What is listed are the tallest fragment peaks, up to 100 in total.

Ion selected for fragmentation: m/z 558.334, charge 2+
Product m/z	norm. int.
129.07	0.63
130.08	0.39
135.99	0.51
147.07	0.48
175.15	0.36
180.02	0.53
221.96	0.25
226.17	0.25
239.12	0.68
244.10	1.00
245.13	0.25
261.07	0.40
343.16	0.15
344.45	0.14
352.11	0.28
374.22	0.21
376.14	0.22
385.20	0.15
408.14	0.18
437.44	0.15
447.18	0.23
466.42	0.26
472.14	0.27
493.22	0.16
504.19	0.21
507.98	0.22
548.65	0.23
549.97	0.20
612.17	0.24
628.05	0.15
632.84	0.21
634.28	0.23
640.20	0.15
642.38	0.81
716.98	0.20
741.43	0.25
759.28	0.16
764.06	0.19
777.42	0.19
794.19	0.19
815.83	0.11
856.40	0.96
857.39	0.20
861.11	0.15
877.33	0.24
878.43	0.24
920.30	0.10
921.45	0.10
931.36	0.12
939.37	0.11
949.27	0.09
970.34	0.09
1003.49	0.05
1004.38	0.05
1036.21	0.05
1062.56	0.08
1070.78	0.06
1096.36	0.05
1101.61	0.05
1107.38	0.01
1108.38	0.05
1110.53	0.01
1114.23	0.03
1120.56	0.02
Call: THILFFLPK (confidence 99%)
PTMs: none; Chemical formula: C57H86N12O11; Bonds covered: 7 of 8; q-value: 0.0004
Marked peaks: y1-H2O 129.07; y1 147.07; y2-H2O 226.17; b2 239.12; y2 244.10; b3 352.11; b4-H2O 447.18; y4 504.19; y8++ 507.98; b5 612.17; y5-NH3 634.28; b6-H2O 741.43; b6 759.28; y7 877.33

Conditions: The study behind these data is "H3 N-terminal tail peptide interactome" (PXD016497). Organism: Xenopus laevis. Proteolytic enzyme: trypsin. The peptide ions were fragmented by HCD; the mass spectrometer was Orbitrap Fusion. Fragment tolerance: 0.5 m/z.